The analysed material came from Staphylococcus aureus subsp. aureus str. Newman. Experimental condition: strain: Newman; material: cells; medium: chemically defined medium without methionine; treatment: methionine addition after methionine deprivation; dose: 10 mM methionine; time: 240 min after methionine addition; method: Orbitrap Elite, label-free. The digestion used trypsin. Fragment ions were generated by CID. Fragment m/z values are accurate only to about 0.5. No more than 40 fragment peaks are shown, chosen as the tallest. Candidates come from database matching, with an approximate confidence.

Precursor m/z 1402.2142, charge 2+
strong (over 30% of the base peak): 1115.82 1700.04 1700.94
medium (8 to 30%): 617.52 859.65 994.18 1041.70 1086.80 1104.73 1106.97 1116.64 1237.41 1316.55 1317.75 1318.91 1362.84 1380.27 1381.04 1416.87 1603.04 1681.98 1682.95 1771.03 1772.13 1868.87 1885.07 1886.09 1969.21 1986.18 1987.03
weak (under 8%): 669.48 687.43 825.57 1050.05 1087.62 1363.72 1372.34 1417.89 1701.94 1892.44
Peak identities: y5 617.52 | y7 +LE 859.65 | y9 +KQ 1115.82 | y12 +VSD 1416.87 | y14 +GE 1603.04 | y15 +P 1700.04 | y16 +A 1771.03 | y17 +N 1885.07 | y18 +T 1986.18 | y19 2+ +L 1050.05 | y20 2+ +L 1106.97 | y22 2+ +TC[Carbamidomethyl] 1237.41 | y24 2+ +SA 1316.55 | b11 1104.73 | y15-H2O 1681.98 | y18-NH3 1969.21 | b7-H2O 687.43 | b11-H2O 1086.80 | y9 isotope 1116.64 | y12 isotope 1417.89 | y15-H2O isotope 1682.95 | y15 isotope 1700.94 | y16 isotope 1772.13 | y17 isotope 1886.09 | y18 isotope 1987.03
Rank 1: TASATC[Carbamidomethyl]LLTNAPGEVSDKQLEELSLR, near certain
PTMs: carbamidomethylation on C6
Molecular formula: C117H199N33O44S
Intensity explained: 76%
Organism: Staphylococcus aureus
Neutral mass: 2802.414 Da
Residues whose order the peaks leave open: T1-A2, S3-A4, T5-C6, G13-E14, V15-D17, K18-Q19, L20-E21, E22-R26